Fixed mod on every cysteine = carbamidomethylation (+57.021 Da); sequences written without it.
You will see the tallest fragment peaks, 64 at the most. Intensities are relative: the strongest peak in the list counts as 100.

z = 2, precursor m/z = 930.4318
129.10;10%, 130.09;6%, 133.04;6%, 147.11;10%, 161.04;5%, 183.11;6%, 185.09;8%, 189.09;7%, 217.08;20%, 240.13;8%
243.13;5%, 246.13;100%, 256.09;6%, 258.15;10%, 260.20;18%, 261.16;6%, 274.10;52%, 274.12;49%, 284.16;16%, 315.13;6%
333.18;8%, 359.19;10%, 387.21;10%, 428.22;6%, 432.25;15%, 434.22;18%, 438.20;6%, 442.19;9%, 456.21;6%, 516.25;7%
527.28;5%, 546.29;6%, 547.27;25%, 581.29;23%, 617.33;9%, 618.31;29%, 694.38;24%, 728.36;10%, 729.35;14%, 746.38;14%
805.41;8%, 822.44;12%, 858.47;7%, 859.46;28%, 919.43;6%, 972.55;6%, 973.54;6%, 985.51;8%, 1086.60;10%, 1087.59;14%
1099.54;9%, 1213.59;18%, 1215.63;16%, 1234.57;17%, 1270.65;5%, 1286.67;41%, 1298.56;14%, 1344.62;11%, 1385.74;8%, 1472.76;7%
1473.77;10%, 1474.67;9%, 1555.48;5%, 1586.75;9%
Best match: CIIEMNNYQLFTGEK
P(correct): 90%
Modifications: only the fixed ones
Calculated monoisotopic mass: 1858.8594 Da
Error: -5.5 ppm
Share of listed intensity explained: 40%
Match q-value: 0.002
Precursor neutral mass: 1858.849 Da
Order taken from the database: C1-I2, G13-E14
Labelled peaks: y1+ (147.11); y3+ (333.18); y4+ (434.22); y5+ (581.29); y6+ (694.38); y7+ (822.44); y8+ (985.51); y9+ (1099.54); y10+ (1213.59); y11+ (1344.62); y13+ (1586.75); b2+ (274.12); b3+ (387.21); b4+ (516.25); y1-H2O+ (129.10); y1-NH3+ (130.09); y2-H2O+ (258.15); y7-NH3+ (805.41); a1+ (133.04); a2+ (246.13)

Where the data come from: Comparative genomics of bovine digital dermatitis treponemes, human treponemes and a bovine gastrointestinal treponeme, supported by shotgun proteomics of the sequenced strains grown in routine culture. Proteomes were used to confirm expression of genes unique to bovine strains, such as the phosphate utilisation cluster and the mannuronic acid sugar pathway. The proteins were cleaved with trypsin. The instrument was Q Exactive.